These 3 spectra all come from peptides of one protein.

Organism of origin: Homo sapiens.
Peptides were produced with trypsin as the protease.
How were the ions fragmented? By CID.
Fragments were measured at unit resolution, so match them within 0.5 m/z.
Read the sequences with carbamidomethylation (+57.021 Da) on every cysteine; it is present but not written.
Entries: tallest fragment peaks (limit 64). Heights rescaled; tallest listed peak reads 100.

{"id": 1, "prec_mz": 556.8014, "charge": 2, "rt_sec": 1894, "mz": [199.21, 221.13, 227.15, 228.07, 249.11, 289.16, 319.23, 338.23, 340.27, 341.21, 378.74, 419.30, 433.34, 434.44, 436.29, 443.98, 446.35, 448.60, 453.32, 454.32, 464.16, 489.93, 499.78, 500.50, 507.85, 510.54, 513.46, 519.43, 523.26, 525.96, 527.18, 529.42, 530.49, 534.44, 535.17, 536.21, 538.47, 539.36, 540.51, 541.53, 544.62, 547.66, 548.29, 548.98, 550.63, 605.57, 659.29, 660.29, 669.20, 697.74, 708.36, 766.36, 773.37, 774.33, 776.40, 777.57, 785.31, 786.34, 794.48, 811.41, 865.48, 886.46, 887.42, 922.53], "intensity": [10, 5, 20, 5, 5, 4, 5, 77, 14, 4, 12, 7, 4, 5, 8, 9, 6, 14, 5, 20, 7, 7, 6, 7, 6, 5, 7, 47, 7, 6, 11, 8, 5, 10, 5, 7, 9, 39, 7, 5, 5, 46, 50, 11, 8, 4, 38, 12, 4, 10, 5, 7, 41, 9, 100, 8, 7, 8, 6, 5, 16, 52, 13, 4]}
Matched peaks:
776.40	b7-H2O
886.46	y8
548.29	precursor-H2O²⁺
519.43	b9²⁺
773.37	y7
659.29	y6
227.15	b2
454.32	b4
340.27	b3
887.42	y8+i
660.29	y6+i
199.21	a2
534.44	b5-NH3
774.33	y7+i
443.98	y8²⁺
436.29	b4-H2O
794.48	b7
319.23	y3
922.53	b8
Putative peptide: ILLNPQDKDG [near certain]

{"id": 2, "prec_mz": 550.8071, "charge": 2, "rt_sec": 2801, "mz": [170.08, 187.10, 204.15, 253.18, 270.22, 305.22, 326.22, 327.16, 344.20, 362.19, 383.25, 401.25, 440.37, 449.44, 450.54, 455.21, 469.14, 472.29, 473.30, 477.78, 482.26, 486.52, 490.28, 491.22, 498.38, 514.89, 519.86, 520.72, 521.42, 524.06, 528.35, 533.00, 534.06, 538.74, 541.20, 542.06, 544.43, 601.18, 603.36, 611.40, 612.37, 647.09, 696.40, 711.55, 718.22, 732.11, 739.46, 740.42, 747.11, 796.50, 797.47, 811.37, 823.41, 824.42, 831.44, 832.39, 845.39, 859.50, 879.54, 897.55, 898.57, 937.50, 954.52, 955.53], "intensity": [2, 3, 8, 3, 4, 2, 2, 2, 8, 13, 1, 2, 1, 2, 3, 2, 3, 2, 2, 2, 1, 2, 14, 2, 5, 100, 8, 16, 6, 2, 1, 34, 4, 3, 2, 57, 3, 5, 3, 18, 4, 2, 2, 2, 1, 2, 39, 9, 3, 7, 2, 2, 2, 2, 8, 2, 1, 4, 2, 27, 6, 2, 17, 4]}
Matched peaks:
542.06	precursor-H2O²⁺
739.46	b6
897.55	b8
611.40	b5
954.52	b9
490.28	y5
362.19	y4
740.42	b6+i
831.44	y8
344.20	y4-H2O
204.15	y2
796.50	b7
898.57	b8+i
498.38	b4
955.53	b9+i
270.22	b2
612.37	b5+i
603.36	y6
187.10	y2-NH3
253.18	b2-NH3
472.29	y5-H2O
305.22	y3
879.54	b8-H2O
797.47	b7+i
491.22	y5+i
832.39	y8+i
383.25	b3
Putative peptide: IRLDIQGTGQ [near certain]

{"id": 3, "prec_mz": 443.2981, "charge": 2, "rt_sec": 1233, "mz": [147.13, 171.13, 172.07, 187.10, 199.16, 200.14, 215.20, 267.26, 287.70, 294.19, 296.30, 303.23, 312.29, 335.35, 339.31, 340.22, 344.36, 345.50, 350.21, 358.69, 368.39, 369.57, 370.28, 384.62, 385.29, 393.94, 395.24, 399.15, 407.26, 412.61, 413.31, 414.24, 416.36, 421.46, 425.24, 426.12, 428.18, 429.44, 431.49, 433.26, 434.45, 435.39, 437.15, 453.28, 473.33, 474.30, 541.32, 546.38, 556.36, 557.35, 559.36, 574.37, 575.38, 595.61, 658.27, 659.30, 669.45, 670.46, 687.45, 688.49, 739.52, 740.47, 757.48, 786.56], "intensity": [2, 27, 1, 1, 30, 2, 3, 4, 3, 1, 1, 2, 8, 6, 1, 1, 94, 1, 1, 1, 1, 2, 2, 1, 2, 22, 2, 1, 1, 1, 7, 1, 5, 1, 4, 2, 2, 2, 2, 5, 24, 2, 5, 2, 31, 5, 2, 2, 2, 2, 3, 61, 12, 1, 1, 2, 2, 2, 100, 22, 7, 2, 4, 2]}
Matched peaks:
687.45	y6
344.36	y6²⁺
574.37	y5
473.33	y4
199.16	b2
171.13	a2
434.45	precursor-H2O²⁺
688.49	y6+i
393.94	y7²⁺
575.38	y5+i
312.29	b3
739.52	b7
413.31	b4
416.36	y3
474.30	y4+i
287.70	y5²⁺
395.24	b4-H2O
786.56	y7
670.46	y6-NH3
556.36	y5-H2O
303.23	y2
740.47	b7+i
414.24	b4+i
Putative peptide: VVITGLRK [near certain]

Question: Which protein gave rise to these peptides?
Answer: Polymeric immunoglobulin receptor (PIGR, P01833).

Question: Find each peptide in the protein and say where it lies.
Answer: IRLDIQGTGQ (191-200), ILLNPQDKDG (297-306), VVITGLRK (310-317).

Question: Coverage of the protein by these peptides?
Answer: Coverage by residue: 28 of 764 (4%).